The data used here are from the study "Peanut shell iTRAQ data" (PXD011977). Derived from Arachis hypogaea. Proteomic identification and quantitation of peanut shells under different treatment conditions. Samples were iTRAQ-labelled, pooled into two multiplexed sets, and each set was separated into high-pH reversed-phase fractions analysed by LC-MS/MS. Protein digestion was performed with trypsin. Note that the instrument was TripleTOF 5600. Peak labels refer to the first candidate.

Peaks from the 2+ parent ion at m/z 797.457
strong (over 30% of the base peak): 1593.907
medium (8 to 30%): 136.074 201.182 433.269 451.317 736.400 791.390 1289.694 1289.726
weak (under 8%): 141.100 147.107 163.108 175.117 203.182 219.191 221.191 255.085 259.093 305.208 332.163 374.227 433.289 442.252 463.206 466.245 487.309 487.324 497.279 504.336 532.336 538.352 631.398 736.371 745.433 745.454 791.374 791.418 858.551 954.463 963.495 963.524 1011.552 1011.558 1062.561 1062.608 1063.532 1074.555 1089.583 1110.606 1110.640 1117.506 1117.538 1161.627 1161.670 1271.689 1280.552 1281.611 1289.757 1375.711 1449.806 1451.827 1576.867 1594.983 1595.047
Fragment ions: y1 (175.117) | whole tag (305.208) | b1 (433.269) | a2 (504.336) | b2 (532.336) | b3 (631.398) | y6 (736.371) | b4 (745.454) | y8 (963.495) | y9 (1062.561) | y10 (1161.627)
Best hit: [iTRAQ8plex]-QVVNIPSFMVR 0.90
PTMs: an iTRAQ 8-plex tag on the N-terminus
Calculated monoisotopic mass: 1592.9015 Da
Intensity explained: 14%
Bonds covered: 6 of 10
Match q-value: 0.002
Residues whose order the peaks leave open: P6-V10